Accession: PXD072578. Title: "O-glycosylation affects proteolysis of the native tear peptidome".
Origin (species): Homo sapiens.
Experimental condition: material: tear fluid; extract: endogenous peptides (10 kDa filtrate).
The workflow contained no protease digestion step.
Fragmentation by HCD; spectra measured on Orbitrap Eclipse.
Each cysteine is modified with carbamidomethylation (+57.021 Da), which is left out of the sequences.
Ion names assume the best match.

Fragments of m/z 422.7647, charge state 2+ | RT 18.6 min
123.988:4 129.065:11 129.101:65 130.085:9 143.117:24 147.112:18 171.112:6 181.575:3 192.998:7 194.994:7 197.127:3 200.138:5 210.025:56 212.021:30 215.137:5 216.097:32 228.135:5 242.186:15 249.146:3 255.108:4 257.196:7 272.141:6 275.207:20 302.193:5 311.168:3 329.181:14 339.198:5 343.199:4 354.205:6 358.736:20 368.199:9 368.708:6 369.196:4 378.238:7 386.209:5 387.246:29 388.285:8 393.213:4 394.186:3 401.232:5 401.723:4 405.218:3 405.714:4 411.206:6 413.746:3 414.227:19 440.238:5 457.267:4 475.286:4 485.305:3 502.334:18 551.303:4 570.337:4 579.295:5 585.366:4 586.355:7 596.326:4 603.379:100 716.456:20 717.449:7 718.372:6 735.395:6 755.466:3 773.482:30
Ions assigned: {"y1 +K": 147.112, "y2 +K": 275.207, "y3 +L": 388.285, "y4 +N": 502.334, "y5 +T": 603.379, "y5^2": 302.193, "y6 +I": 716.456, "y6^2": 358.736, "y7 +G": 773.482, "y7^2": 387.246, "b2 +AG": 129.065, "b4 +IT": 343.199, "y1-H2O": 129.101, "y1-NH3": 130.085, "y2-H2O": 257.196, "y4-NH3": 485.305, "y5-H2O": 585.366, "y5-NH3": 586.355, "y7-H2O": 755.466, "y7-H2O^2": 378.238, "int. GI-CO": 143.117, "int. GI": 171.112, "int. IT-H2O": 197.127, "int. NL-CO": 200.138, "int. IT": 215.137, "int. TN": 216.097, "int. NL": 228.135, "int. LK": 242.186, "int. ITN-H2O": 311.168, "int. ITN": 329.181}
Candidate sequences:
1. AGITNLKK: 0.99
PTMs: none
Chemical formula: C37H69N11O11
Mass error: -3.5 ppm
Share of listed intensity explained: 66%
Taxon: Homo sapiens
Observed mass: 843.515 Da